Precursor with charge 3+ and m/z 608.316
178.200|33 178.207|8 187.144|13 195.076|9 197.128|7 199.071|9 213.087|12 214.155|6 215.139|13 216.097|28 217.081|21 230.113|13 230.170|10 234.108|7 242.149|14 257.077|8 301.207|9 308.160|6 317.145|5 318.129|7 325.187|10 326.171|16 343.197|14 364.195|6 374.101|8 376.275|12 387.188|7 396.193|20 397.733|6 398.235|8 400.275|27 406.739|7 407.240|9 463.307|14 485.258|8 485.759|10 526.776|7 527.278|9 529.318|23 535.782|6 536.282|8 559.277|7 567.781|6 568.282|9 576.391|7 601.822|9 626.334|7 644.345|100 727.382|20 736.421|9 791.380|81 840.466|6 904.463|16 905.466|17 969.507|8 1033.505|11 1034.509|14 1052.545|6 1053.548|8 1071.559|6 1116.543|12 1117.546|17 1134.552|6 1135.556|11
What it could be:
1. (+229.16)-AVEDM(+15.99)LETLQITQS, near certain, 99%
PTMs: a TMT 6/10/11-plex tag on the N-terminus and oxidation on M5 | Molecular formula: C74[13C]4H132N17[15N]O29S | Bonds covered: 9 of 13 | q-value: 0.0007 | Protein: ER membrane protein complex subunit 2 (Emc2, Q9CRD2) | Position in protein: 284-297 | Observed mass: 1821.926 Da | Order taken from the database: L9-T12, Q13-S14
Ion assignments: 644.35 = b(4), 791.38 = b(5), 216.10 = y(2)-H2O, 400.28 = b(2), 529.32 = b(3), 217.08 = y(2)-NH3, 727.38 = b(5)-CH4SO, 905.47 = b(6)+i, 904.46 = b(6), 343.20 = internal TLQ, 242.15 = internal LQ, 1034.51 = b(7)+i, 215.14 = internal TL, 187.14 = internal TL-CO, 230.11 = internal TQ, 1116.54 = b(8)-H2O, 1033.51 = b(7), 230.17 = tag ion, 325.19 = internal TLQ-H2O, 301.21 = b(1), 969.51 = b(7)-CH4SO, 197.13 = internal TL-H2O, 234.11 = y(2), 626.33 = b(4)-H2O, 318.13 = y(3)-NH3, 559.28 = y(5)-NH3, 840.47 = b(6)-CH4SO, 1134.55 = b(8), 214.16 = internal LQ-CO, 317.15 = y(3)-H2O

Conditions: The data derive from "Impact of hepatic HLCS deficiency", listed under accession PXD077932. Taxon: Mus musculus. Digestion was done with trypsin. Setup: Orbitrap Fusion Lumos, HCD.